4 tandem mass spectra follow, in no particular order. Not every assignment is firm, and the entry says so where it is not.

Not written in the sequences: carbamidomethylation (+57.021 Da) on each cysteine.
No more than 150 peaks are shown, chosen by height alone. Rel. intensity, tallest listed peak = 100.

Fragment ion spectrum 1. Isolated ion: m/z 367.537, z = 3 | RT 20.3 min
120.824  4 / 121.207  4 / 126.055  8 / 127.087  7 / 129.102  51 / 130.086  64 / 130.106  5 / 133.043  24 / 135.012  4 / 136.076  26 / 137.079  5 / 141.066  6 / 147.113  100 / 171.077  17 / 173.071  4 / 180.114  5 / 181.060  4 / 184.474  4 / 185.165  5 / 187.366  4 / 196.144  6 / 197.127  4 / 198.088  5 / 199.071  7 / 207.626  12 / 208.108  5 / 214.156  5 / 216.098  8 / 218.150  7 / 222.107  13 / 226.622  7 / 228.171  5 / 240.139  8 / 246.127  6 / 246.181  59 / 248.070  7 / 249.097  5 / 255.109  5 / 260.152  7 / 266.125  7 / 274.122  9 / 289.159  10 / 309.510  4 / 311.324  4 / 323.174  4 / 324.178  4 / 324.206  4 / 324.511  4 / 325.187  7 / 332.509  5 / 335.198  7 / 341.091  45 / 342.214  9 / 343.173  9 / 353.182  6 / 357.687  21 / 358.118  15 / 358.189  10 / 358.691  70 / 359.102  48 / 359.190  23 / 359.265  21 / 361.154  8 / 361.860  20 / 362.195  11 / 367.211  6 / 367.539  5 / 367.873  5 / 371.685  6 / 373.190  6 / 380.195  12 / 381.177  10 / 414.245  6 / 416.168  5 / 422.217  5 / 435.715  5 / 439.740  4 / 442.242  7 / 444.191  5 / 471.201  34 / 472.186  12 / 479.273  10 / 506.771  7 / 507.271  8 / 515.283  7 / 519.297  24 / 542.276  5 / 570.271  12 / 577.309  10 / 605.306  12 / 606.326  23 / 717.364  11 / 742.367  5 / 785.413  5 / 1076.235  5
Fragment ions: none made
Top hit: no confident match

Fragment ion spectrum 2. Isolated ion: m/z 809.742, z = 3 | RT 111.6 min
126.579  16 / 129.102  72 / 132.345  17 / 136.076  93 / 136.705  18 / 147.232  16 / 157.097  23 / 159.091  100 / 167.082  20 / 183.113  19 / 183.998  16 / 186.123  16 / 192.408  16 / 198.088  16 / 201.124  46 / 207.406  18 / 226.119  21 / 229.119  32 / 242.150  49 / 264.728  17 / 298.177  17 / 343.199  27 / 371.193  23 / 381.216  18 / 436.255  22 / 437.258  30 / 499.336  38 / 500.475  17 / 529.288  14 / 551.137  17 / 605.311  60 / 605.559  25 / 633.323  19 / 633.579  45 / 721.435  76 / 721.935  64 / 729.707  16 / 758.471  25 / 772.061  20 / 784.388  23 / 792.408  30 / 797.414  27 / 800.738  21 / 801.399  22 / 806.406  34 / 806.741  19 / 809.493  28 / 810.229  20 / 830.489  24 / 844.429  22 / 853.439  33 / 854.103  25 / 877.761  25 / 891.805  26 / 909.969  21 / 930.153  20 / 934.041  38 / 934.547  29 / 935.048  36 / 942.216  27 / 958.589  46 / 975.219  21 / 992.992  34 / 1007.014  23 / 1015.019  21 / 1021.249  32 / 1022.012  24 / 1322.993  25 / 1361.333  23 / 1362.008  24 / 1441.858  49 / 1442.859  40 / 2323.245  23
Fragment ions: none made
Top hit: unknown

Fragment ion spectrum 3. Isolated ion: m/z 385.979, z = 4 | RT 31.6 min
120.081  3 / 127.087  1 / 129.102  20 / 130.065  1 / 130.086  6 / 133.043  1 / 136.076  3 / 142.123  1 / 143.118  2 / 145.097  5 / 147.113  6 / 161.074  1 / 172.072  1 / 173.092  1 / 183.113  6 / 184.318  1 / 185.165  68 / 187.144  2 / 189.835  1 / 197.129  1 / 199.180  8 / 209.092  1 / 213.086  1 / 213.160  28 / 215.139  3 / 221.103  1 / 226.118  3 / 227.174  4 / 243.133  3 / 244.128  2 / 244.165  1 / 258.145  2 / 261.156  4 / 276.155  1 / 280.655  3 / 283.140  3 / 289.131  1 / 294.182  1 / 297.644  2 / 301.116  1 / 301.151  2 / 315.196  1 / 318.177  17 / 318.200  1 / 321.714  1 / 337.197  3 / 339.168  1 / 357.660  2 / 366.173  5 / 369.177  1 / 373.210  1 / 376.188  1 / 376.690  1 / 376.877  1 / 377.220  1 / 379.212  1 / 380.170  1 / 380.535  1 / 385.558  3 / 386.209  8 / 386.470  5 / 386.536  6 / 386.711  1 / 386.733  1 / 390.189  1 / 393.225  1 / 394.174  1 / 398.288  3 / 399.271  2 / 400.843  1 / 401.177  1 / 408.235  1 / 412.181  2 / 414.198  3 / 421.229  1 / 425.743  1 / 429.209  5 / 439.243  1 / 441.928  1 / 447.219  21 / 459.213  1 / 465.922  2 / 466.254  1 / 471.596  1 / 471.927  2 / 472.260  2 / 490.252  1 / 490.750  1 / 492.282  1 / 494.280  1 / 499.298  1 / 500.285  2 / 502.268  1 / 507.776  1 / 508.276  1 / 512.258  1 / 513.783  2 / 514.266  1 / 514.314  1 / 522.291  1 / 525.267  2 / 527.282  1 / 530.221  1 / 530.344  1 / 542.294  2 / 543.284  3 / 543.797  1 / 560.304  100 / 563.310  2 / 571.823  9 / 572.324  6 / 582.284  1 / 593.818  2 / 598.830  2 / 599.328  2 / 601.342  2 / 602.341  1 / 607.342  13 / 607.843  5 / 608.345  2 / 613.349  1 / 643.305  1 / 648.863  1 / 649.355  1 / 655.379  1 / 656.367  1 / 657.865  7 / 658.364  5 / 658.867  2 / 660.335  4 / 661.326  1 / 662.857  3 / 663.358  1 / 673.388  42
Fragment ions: 129.102 [y1-H2O]; 130.086 [y1-NH3]; 147.113 [y1]; 199.180 [a2]; 227.174 [b2]; 244.165 [y2]; 514.314 [y4]; 522.291 [y9++]; 563.310 [y10-NH3++]; 571.823 [y10++]; 572.324 [y10++ isotope]; 598.830 [y11-NH3++]; 599.328 [y11-NH3++ isotope]; 601.342 [y5]; 602.341 [y5 isotope]; 607.342 [y11++]; 607.843 [y11++ isotope]; 608.345 [y11++ 2nd isotope]; 648.863 [y12-H2O++]; 649.355 [y12-NH3++]; 657.865 [y12++]; 658.364 [y12++ isotope]; 658.867 [y12++ 2nd isotope]
Top hit: LLTAVRANTSNRPK [very likely, 90%]
Elemental formula: C65H117N23O20; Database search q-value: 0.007; Protein match: Protein melted isoform X1 (LOC113504521, A0A7E5WPL5); Location: 368-381

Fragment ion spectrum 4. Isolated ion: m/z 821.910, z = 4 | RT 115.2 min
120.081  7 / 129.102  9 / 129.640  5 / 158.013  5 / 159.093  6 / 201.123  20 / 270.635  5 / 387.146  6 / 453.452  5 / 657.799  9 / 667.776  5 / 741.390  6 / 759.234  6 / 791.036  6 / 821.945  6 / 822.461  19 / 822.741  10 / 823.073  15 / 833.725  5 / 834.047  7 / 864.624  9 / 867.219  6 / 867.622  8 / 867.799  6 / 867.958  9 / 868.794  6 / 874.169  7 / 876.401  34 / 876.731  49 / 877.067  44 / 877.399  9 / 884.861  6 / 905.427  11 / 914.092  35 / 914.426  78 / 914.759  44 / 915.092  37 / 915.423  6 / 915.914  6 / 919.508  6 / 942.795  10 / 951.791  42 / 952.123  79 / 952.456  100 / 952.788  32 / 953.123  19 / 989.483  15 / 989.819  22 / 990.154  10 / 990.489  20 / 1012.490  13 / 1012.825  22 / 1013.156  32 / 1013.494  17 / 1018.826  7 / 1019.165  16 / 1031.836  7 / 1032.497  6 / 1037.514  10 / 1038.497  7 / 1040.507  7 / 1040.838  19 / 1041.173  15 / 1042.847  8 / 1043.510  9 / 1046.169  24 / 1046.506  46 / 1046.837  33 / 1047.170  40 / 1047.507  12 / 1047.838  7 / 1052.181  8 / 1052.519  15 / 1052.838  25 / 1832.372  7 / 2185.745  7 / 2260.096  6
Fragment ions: none made
Top hit: no peptide assigned

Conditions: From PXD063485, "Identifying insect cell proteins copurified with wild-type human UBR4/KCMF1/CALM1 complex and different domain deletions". Sampled organism(s): Trichoplusia ni. Experimental condition: strain: High Five cells; material: purified recombinant human UBR4/KCMF1/CALM1 complex with copurified insect proteins; extract: HisTrap affinity and size-exclusion purification. Proteins were digested with trypsin. MS/MS on Orbitrap Exploris 480, fragmentation by HCD.